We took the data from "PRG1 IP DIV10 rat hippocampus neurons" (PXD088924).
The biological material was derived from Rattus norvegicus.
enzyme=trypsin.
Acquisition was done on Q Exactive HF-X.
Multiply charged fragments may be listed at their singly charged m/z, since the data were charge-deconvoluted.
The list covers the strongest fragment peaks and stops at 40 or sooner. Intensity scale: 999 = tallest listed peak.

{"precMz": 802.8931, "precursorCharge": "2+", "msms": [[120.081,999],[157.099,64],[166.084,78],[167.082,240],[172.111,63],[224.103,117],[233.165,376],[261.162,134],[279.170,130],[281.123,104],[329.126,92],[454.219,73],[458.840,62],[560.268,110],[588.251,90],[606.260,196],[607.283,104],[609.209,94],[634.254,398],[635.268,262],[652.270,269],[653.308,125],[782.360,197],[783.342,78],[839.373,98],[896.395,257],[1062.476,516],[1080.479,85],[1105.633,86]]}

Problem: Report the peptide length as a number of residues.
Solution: Number of residues: 15.

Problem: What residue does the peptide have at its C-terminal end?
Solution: It is phenylalanine (F).

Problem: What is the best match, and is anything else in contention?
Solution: C(cam)PAPNLEGGPSVFIF
Confidence: 99%

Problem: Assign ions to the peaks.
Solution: 120.081: imm(F), 166.084: y1, 261.162: y2-H2O, 279.170: y2, 329.126: b3, 653.308: b6, 782.360: b7, 839.373: b8, 896.395: b9, 1062.476: b11-H2O, 1080.479: b11

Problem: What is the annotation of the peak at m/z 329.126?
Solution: m/z 329.126 is labelled b3, which refers to the first 3 residues (CPA), charge 1+.